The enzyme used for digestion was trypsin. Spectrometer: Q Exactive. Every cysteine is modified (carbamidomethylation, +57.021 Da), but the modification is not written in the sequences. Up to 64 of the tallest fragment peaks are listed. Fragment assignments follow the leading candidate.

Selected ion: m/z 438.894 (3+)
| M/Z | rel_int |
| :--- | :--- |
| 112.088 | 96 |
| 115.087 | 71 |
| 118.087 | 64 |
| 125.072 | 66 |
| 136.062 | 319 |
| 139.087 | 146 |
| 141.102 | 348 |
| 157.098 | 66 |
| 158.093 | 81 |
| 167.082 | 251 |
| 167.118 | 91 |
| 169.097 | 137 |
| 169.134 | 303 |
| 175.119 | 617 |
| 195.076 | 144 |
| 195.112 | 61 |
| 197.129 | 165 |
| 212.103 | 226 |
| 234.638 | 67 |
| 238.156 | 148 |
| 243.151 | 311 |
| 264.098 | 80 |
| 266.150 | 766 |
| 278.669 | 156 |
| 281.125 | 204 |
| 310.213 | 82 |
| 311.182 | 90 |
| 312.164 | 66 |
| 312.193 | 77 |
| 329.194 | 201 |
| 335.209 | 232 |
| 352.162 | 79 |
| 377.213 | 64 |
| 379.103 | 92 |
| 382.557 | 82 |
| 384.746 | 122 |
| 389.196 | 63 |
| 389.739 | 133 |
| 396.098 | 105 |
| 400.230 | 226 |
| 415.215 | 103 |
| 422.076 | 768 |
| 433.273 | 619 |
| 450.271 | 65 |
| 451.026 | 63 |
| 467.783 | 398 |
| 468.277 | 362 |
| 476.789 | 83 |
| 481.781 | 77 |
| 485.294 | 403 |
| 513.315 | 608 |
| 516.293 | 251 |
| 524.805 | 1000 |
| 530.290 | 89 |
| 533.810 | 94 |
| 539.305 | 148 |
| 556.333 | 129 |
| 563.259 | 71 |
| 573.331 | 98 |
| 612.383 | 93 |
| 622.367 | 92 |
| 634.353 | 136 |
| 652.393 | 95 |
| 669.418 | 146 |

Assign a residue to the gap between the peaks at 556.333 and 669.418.
Measured gap 113.085 versus residue mass 113.084: a match to leucine or isoleucine (L/I).

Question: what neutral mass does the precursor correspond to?
That works out to 1313.660 Da: (m/z − 1.00728) × 3.

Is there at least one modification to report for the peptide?
Yes - phosphorylation on S4.

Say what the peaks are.
- 524.81: y10-H3PO4^2
- 433.27: y8^2
- 175.12: y1
- 485.29: y4
- 467.78: y9-H3PO4^2
- 141.10: a2
- 243.15: y4^2
- 169.13: int PV-CO
- 335.21: y6^2
- 212.10: int PN
- 197.13: int PV
- 278.67: y5^2
- 539.31: y5-NH3
- 669.42: y6
- 169.10: b2
- 556.33: y5
- 384.75: y7^2
- 415.22: y11^3
- 573.33: y11-H3PO4^2
- 112.09: immonium R-NH3
- 652.39: y6-NH3
- 379.10: int PNS[+79.9663]
- 311.18: int PGR
- 310.21: int PVL
- 158.09: y1-NH3
- 352.16: b4-H3PO4
- 234.64: y4-NH3^2

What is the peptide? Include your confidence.
APNS[+79.9663]PVLAPGRR (99%)